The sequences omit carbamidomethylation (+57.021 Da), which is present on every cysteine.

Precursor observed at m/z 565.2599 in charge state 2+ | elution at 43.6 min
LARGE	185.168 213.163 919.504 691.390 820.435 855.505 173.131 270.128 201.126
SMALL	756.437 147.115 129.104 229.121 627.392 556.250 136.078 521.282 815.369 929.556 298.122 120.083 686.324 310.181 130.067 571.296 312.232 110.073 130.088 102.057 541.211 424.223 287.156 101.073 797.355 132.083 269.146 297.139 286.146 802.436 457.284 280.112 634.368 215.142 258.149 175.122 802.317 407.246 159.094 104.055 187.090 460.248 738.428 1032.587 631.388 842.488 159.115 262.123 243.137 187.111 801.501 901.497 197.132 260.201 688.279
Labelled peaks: 101.073 = a1, 102.057 = imm(E), 120.083 = imm(F), 129.104 = y1-H2O, 130.088 = y1-NH3, 136.078 = imm(Y), 147.115 = y1, 159.094 = imm(W), 287.156 = a2, 297.139 = b2-H2O, 298.122 = b2-NH3, 310.181 = y2, 424.223 = y3, 541.211 = b4-H2O, 556.250 = prec-H2O++, 571.296 = y4, 686.324 = y5, 688.279 = b5-H2O, 797.355 = y6-H2O, 815.369 = y6
Sequence: QWEDFNYK
Posterior probability: 99%
Chemical formula: C53H68N12O16
Precursor error: +15.6 ppm
Intensity explained: 22%
Bond coverage: 6 of 7
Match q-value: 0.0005
Observed mass: 1128.505 Da
Stretches of unproven order: Q1-W2

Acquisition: Sample details: material: bacterial cells; medium: meat simulation medium; time: exponential growth phase. Enzyme: trypsin. These are HCD spectra acquired on Q Exactive HF-X.